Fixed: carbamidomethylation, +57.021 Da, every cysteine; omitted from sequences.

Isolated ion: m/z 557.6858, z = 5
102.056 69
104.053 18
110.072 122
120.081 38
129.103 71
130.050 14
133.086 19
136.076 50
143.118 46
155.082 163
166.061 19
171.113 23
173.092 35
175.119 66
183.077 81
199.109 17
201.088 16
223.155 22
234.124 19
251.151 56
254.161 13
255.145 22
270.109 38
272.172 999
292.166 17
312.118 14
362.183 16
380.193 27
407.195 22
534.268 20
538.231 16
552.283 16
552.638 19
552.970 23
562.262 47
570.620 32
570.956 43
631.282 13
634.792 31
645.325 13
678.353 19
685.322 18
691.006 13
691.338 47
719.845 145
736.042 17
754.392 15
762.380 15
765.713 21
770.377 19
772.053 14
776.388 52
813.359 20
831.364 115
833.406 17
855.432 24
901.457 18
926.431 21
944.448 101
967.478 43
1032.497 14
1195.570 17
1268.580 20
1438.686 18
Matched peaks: [(175.119, "y1 +R"), (272.172, "y2 +P"), (678.353, "y5 +YKD"), (770.377, "y12++"), (855.432, "y14++ +GL"), (570.620, "y14+++"), (201.088, "b2 +EA"), (254.161, "y2-H2O"), (255.145, "y2-NH3"), (183.077, "b2-H2O"), (312.118, "b3-H2O"), (562.262, "b5-H2O"), (831.364, "b8-H2O"), (944.448, "b9-H2O"), (102.056, "a1"), (173.092, "a2"), (143.118, "internal-LG-CO"), (155.082, "internal-PG"), (171.113, "internal-LG"), (223.155, "internal-LH-CO"), (251.151, "internal-LH"), (270.109, "internal-PGD"), (292.166, "internal-YK"), (362.183, "internal-ELH-H2O"), (380.193, "internal-ELH"), (407.195, "internal-YKD"), (538.231, "internal-MYKD"), (104.053, "Imm-M"), (110.072, "Imm-H"), (120.081, "Imm-F"), (136.076, "Imm-Y"), (570.956, "y14+++ iso1")]
What it could be:
1) EAELHPGDLLGLGEHFLFMYKDPR: 90%
Chemical formula: C128H190N32O36S | Theoretical neutral mass: 2783.3741 Da | Mass error: +6.6 ppm | Share of listed intensity explained: 74% | Organism: Homo sapiens

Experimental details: This one is from Homo sapiens. Experimental condition: strain: HUVEC; material: endothelial cell lysate immunoprecipitate; treatment: untreated; time: 0 min; method: nanoLC-MS/MS Q Exactive, label-free DDA. Proteolysis: trypsin. Acquired with HCD fragmentation.